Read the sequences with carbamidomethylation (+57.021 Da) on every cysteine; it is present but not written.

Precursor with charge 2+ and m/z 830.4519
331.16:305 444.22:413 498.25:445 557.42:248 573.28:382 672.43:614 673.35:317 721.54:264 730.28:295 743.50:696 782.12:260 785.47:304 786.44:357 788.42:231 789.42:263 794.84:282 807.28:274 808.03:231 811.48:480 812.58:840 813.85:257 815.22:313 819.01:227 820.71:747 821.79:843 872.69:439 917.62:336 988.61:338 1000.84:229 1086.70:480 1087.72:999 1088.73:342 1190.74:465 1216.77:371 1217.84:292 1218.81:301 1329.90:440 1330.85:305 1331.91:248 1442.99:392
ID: VTQLMSQEAN[Deamidated]LLLAK
Chance of being right: 99%
Modified residues: deamidation on N10
Calculated monoisotopic mass: 1658.8913 Da
Share of listed intensity explained: 57%
Protein match: Kinesin-like protein KIF21B (Kif21b, Q9QXL1)
Organism: Mus musculus
Measured neutral mass: 1658.889 Da
Order not shown by the fragments: V1-L4, A14-K15
Matched peaks: y3 at 331.16 | y4 at 444.22 | y5 at 557.42 | b5 at 573.28 | y6 at 672.43 | y6 isotope at 673.35 | y13-H2O 2+ at 721.54 | y7 at 743.50 | b7 at 788.42 | precursor-H2O 2+ at 821.79 | y8 at 872.69 | b8 at 917.62 | b9 at 988.61 | y9 at 1000.84 | y10 at 1087.72 | y10 isotope at 1088.73 | b11 at 1216.77 | b11 isotope at 1217.84 | y11 at 1218.81 | b12 at 1329.90 | b12 isotope at 1330.85 | b13 at 1442.99

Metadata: The origin of the sample is Mus musculus. The study examines how the kinesin Kif21b controls radial migration of cortical projection neurons, including a role on the actin cytoskeleton. Kif21b was immunoprecipitated from embryonic day 18 mouse cortex, alongside control IgG, to identify interacting proteins by LC-MS/MS. Runs fall into two acquisition batches. The sample: material: brain cortex; time: embryonic day 18. The peptides come from proteins digested with trypsin. Peptides were fragmented with CID and the spectra were recorded on Orbitrap Exploris 480. Expect fragment mass errors of up to 0.5 m/z.